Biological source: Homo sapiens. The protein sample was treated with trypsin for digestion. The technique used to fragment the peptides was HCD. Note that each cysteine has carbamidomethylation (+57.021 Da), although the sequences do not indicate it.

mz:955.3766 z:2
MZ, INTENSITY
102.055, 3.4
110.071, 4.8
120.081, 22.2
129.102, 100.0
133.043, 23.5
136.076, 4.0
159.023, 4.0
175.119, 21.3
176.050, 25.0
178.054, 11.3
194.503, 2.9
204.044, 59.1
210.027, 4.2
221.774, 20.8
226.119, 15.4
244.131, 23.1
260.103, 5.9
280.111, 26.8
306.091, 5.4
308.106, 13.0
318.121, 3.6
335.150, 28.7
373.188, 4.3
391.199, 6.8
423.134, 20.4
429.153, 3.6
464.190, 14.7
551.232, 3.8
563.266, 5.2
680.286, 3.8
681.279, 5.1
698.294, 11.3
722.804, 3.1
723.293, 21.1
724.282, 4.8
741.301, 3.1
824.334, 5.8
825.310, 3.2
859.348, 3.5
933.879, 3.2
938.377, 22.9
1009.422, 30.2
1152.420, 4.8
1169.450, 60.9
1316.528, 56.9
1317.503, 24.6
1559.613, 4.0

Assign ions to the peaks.
102.055 [imm E], 120.081 [imm F], 133.043 [imm C(cam)], 175.119 [y1], 176.050 [a1], 204.044 [b1], 244.131 [int(DK)], 280.111 [int(FC-CO)], 308.106 [int(FC)], 318.121 [y2-NH3], 335.150 [y2], 391.199 [int(FDK)], 464.190 [y3], 551.232 [int(DKFC)], 563.266 [y4], 722.804 [y11^2+], 723.293 [y5], 724.282 [b5-NH3], 741.301 [b5], 824.334 [y6], 938.377 [y7], 1009.422 [y8], 1152.420 [y9-NH3], 1169.450 [y9], 1316.528 [y10], 1559.613 [y12]

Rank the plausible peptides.
(+43.01)-CFDKFCANTCVECR - 0.98

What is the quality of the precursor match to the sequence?
The calculated value is m/z 955.3760, and the resulting error is +0.6 ppm.

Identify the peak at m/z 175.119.
The peak at m/z 175.119 comes from y1, that is, the last residue (R), charge 1+.